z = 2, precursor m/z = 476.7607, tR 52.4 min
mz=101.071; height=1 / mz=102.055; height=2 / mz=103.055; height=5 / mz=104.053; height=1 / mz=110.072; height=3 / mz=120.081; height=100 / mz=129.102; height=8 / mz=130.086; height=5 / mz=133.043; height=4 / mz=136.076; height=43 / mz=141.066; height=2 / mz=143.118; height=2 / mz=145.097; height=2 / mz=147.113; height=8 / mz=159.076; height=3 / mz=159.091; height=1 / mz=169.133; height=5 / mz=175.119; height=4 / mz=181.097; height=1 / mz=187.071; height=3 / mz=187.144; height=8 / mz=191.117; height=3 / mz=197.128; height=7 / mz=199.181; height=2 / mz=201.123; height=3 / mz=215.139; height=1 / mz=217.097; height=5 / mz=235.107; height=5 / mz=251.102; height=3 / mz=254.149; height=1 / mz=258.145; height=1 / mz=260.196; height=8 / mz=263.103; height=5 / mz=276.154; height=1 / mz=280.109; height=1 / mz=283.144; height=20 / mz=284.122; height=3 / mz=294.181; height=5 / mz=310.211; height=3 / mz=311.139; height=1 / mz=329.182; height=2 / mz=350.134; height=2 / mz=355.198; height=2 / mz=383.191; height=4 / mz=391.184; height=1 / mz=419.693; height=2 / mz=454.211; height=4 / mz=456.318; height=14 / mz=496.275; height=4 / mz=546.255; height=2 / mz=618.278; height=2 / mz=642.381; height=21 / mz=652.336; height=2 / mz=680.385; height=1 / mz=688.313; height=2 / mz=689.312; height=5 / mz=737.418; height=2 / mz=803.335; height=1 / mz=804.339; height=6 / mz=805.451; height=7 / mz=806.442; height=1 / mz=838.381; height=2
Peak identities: 102.055 imm E, 120.081 imm F, 129.102 y1-H2O+, 130.086 y1-NH3+, 136.076 imm Y, 147.113 y1+, 159.076 internal-GE-CO, 169.133 internal-PV-CO, 187.071 internal-GE, 197.128 internal-PV, 260.196 y2+, 283.144 a2+, 284.122 internal-GEP, 310.211 internal-PVI, 311.139 b2+, 350.134 internal-YGE, 383.191 internal-GEPV, 456.318 y4+, 642.381 y6+, 805.451 y7+
Proposed peptide: FYGEPVIK, probability 98%
PTMs: none | Calculated mass: 951.5066 Da | Explained intensity: 70% | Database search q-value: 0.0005 | Protein: Saccharopine dehydrogenase-like oxidoreductase (SCCPDH, Q8NBX0) | Residues the ladder does not order: G3-E4, P5-V6

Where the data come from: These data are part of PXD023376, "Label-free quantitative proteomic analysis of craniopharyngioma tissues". The sample was obtained from Homo sapiens. Recorded for this sample: material: tumor tissue; clinical group: papillary craniopharyngioma. The digest was prepared with trypsin. The fragmentation method was HCD, and the measurements were made on Q Exactive Plus.